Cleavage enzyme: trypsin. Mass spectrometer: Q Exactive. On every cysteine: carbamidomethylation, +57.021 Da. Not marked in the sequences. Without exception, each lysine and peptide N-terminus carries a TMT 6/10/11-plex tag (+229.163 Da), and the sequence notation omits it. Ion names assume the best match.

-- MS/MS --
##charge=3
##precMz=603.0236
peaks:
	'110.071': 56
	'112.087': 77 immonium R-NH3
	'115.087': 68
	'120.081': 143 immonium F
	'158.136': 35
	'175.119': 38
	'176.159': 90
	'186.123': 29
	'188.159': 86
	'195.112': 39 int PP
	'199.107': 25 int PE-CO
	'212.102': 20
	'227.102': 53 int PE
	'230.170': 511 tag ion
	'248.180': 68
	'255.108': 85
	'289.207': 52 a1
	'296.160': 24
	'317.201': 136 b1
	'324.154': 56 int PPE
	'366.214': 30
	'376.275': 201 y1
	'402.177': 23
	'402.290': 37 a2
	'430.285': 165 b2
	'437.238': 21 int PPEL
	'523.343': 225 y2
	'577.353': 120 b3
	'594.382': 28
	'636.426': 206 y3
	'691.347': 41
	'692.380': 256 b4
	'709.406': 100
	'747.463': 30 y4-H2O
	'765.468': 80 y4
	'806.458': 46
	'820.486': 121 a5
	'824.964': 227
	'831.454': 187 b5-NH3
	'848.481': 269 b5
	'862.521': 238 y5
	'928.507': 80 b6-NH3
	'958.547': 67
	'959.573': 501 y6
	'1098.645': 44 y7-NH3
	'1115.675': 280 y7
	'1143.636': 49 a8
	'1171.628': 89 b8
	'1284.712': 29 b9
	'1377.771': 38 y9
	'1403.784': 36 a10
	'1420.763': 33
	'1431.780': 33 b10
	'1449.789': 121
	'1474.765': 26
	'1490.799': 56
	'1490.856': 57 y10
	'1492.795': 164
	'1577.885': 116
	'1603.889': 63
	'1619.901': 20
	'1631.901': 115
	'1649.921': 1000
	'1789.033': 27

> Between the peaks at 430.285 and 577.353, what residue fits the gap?
The observed gap, 147.068, agrees with the residue mass of phenylalanine (F), 147.068.

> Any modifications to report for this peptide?
No.

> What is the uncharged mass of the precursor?
1806.049 Da = 3 × (m/z − 1.00728).

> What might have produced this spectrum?
SLFDRPPELFK
Probability correct: 0.99

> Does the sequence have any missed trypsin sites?
No missed sites.

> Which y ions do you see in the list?
y1, y2, y3, y4, y5, y6, y7, y9 and y10.

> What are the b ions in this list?
b1, b2, b3, b4, b5, b8, b9 and b10.